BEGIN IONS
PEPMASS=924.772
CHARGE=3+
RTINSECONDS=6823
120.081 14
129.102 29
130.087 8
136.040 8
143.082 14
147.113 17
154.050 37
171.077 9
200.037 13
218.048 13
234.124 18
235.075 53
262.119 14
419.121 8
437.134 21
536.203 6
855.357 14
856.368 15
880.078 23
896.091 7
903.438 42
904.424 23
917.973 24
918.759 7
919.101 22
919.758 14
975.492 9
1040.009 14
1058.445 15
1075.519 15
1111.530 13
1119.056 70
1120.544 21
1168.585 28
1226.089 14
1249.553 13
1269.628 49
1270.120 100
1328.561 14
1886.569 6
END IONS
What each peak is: 1270.120 [y(21)++ isotope] | 1119.056 [y(18)++] | 235.075 [b(2)] | 1269.628 [y(21)++] | 903.438 [prec-CH4SO+++] | 129.102 [y(1)-H2O] | 1168.585 [y(19)++] | 917.973 [y(14)++] | 919.101 [prec-NH3+++] | 437.134 [b(4)] | 147.113 [y(1)] | 1075.519 [y(17)++] | 1040.009 [y(16)++] | 1226.089 [y(20)++] | 1249.553 [b(21)++] | 171.077 [b(2)-CH4SO] | 975.492 [y(15)++] | 130.087 [y(1)-NH3] | 419.121 [b(4)-H2O] | 918.759 [prec-H2O+++] | 536.203 [b(5)]
Best hit: SM[+15.9949]SDVSAEDVQNLRQLRYEEMQK, probable, 90%
Modified residues: oxidation on M2 | Molecular formula: C113H186N34O43S2 | Intensity explained: 65% | Backbone bonds with an ion: 10 of 22 | Protein match: LIM domain only protein 7 (LMO7, Q8WWI1) | Residues: 704-726 | Taxon: Homo sapiens | Residues the ladder does not order: S1-M2, V10-M21

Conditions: Sample: Homo sapiens. Conditions of this sample: method: Q Exactive, LC-MS/MS. Peptides were generated by digestion with trypsin. Fragmentation used: HCD.